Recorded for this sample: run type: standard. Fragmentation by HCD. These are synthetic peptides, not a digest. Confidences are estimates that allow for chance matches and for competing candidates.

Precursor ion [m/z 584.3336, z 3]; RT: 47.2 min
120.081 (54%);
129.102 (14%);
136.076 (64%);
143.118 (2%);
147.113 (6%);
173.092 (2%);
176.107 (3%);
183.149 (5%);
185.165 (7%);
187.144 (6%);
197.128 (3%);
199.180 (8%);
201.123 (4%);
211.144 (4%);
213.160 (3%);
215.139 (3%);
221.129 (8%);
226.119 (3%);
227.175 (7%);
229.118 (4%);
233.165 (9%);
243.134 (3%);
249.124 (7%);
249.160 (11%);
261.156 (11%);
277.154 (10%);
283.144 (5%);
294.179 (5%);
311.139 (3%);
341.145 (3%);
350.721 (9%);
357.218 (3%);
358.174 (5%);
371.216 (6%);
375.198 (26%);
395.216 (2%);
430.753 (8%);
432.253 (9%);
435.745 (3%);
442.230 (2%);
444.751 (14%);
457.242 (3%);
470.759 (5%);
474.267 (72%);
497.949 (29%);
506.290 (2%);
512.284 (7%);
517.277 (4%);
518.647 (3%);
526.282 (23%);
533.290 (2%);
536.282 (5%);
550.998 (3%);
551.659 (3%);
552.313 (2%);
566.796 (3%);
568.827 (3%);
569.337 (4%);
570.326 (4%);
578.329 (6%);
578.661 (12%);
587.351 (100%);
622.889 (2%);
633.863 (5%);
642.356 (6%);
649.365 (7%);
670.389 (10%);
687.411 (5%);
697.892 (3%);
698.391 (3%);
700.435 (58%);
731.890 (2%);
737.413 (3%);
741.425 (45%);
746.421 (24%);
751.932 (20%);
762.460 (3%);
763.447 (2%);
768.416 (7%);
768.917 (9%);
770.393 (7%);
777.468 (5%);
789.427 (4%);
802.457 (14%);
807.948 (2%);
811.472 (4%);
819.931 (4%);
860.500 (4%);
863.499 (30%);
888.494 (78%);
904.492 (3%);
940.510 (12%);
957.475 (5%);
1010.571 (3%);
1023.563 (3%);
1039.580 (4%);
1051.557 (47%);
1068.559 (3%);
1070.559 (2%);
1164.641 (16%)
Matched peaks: 147.113: y1; 261.156: y2; 375.198: y3; 474.267: y4; 587.351: y5; 294.179: y5++; 700.435: y6; 350.721: y6++; 863.499: y7; 432.253: y7++; 1010.571: y8; 213.160: b2; 670.389: b6; 741.425: b7; 371.216: b7++; 888.494: b8; 444.751: b8++; 1051.557: b9; 526.282: b9++; 1164.641: b10; 129.102: y1-H2O; 358.174: y3-NH3; 457.242: y4-NH3; 570.326: y5-NH3; 435.745: b8-H2O++; 517.277: b9-H2O++; 737.413: b13-NH3++; 185.165: a2; 860.500: a8; 1023.563: a9; 578.329: p-H2O+++; 578.661: p-NH3+++; 173.092: int. AT; 199.180: int. LL-CO; 227.175: int. LL; 249.160: int. YL-CO; 277.154: int. YL; 283.144: int. FY-CO; 311.139: int. FY; 120.081: imm F; 136.076: imm Y
Call: VLRATEAFYLLVNNK
Certainty: 99%
Alternatives: n/a
Elemental formula: C81H131N21O22 | Precursor error: +0.7 ppm | Intensity explained: 72% | Bond coverage: 10 of 14 | Precursor neutral mass: 1749.979 Da | Residues whose order the peaks leave open: V1-L2, R3-E6